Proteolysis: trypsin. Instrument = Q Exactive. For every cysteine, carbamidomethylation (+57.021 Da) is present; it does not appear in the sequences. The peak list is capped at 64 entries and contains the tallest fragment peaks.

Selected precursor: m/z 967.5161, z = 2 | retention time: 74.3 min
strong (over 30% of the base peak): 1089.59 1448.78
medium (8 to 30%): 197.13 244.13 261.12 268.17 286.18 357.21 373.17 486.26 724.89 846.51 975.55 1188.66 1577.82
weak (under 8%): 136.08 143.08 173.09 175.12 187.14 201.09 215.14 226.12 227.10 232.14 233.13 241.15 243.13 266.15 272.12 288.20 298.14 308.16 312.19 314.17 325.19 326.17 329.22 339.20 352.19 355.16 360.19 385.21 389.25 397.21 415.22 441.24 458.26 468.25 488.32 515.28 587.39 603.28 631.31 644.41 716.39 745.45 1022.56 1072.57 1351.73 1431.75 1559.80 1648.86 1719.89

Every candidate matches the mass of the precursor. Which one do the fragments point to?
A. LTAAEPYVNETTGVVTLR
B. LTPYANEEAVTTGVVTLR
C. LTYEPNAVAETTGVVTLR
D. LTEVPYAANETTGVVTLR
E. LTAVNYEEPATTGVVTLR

LTAAEPYVNETTGVVTLR (A). Totals of matched b and y ions: 21 for A, 11 for B, 11 for C, 12 for D and 12 for E.

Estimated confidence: 99%
Explained peaks:
* 175.12 = y1
* 288.20 = y2
* 389.25 = y3
* 488.32 = y4
* 587.39 = y5
* 644.41 = y6
* 745.45 = y7
* 846.51 = y8
* 975.55 = y9
* 1089.59 = y10
* 1188.66 = y11
* 1351.73 = y12
* 1448.78 = y13
* 724.89 = y13++
* 1577.82 = y14
* 1648.86 = y15
* 1719.89 = y16
* 215.14 = b2
* 286.18 = b3
* 357.21 = b4
* 486.26 = b5
* 1072.57 = y10-NH3
* 1431.75 = y13-NH3
* 1559.80 = y14-H2O
* 197.13 = b2-H2O
* 268.17 = b3-H2O
* 339.20 = b4-H2O
* 468.25 = b5-H2O
* 187.14 = a2
* 329.22 = a4
* 458.26 = a5
* 143.08 = int AA
* 173.09 = int TA
* 201.09 = int AE
* 226.12 = int TAA-H2O
* 227.10 = int EP
* 233.13 = int PY-CO
* 244.13 = int TAA
* 261.12 = int PY
* 272.12 = int AAE
* 298.14 = int AEP
* 360.19 = int PYV
* 373.17 = int TAAE
* 603.28 = int PYVNE
* 136.08 = immonium Y